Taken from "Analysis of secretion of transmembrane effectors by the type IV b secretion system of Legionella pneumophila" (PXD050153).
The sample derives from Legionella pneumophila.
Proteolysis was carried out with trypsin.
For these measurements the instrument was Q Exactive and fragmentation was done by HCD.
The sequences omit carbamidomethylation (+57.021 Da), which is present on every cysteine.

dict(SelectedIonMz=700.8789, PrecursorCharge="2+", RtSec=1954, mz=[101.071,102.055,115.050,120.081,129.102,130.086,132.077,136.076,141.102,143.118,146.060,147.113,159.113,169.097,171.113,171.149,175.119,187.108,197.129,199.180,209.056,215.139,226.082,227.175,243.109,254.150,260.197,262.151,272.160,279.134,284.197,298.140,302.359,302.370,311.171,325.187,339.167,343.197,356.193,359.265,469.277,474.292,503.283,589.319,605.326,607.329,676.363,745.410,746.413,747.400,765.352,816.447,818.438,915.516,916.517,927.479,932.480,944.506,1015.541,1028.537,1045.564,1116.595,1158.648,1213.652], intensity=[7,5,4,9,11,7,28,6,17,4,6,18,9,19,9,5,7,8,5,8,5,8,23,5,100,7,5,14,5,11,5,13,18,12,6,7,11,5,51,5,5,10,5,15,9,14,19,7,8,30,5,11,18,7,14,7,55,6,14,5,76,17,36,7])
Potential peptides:
1. NQILNAAATLESR [0.99]
PTMs: none; Elemental formula: C58H101N19O21; Mass error: +0.9 ppm; Matched intensity: 55%; Bonds covered: 9 of 12; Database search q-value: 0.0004
Peak assignments: 175.119 [y1], 262.151 [y2], 605.326 [y5], 676.363 [y6], 747.400 [y7], 818.438 [y8], 932.480 [y9], 1045.564 [y10], 1158.648 [y11], 243.109 [b2], 356.193 [b3], 469.277 [b4], 1028.537 [y10-NH3], 226.082 [b2-NH3], 339.167 [b3-NH3], 197.129 [TL-H2O internal], 199.180 [IL-CO internal], 215.139 [TL internal], 227.175 [IL internal], 101.071 [imm(Q)], 102.055 [imm(E)]